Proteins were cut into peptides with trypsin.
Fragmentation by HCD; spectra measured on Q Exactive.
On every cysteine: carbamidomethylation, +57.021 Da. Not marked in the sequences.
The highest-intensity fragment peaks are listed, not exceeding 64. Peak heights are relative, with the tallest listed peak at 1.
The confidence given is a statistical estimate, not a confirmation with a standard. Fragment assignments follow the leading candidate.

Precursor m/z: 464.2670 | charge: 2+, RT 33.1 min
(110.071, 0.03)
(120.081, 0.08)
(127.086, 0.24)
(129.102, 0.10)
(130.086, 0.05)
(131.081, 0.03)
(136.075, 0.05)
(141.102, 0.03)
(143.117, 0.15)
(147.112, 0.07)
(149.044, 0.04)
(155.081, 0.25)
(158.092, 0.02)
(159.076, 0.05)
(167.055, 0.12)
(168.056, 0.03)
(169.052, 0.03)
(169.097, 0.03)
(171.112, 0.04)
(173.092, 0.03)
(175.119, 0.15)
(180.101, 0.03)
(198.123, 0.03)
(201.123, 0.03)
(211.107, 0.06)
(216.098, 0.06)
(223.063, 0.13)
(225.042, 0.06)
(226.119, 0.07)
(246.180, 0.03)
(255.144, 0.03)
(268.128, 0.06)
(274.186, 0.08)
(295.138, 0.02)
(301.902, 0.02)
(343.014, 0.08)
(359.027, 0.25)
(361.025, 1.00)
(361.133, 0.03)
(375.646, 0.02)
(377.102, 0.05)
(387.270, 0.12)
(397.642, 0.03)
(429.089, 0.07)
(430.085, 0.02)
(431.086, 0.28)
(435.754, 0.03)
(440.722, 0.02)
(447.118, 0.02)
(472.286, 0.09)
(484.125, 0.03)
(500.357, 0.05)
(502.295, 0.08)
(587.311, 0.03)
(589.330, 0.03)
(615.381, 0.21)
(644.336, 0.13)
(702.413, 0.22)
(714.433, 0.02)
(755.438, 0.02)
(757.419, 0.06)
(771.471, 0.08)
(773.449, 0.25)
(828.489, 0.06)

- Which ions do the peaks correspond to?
  127.086 a(2) | 155.081 b(2) | 158.092 y(1)-NH3 | 175.119 y(1) | 198.123 a(3) | 226.119 b(3) | 295.138 b(4)-H2O | 387.270 y(3) | 435.754 y(8)++ | 502.295 y(4) | 615.381 y(5) | 702.413 y(6) | 755.438 y(7)-H2O | 773.449 y(7)

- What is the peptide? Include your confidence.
  1. GPASLDVLR (confidence 99%)

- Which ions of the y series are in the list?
  y1, y3, y4, y5, y6, y7 and y8.

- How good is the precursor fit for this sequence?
  That is an error of +1.0 ppm, since the calculated m/z is 464.2665.

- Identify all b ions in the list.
  b2 and b3.

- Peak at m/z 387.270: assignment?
  Ion: y(3). m/z: 387.270. Corresponds to the last 3 residues (VLR), charge 1+.